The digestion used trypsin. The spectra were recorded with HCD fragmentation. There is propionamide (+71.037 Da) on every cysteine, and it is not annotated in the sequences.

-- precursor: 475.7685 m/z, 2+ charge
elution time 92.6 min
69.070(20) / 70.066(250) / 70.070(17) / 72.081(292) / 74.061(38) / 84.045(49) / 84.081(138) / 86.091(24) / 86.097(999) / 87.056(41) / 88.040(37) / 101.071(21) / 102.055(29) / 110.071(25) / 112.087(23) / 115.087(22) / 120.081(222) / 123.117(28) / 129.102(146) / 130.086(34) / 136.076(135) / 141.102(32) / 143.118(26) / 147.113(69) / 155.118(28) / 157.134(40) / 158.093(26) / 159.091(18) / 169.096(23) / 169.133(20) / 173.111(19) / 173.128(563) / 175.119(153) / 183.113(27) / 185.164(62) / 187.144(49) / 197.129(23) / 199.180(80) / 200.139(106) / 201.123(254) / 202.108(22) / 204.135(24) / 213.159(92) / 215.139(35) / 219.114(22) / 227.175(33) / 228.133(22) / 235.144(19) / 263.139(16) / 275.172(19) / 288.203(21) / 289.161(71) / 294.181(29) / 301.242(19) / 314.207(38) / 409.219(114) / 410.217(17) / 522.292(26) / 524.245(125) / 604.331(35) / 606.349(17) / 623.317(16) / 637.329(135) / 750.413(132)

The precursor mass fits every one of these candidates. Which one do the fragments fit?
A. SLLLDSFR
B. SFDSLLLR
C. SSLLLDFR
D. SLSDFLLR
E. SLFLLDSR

Which one? A, SLLLDSFR.

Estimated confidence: high
Peak identities:
86.10	immonium L/I
173.13	a2
201.12	b2
120.08	immonium F
175.12	y1
637.33	y5
750.41	y6
524.25	y4
409.22	y3
199.18	internal LL-CO
314.21	b3
88.04	immonium D
227.18	internal LL
183.11	b2-H2O
158.09	y1-NH3
112.09	immonium R-NH3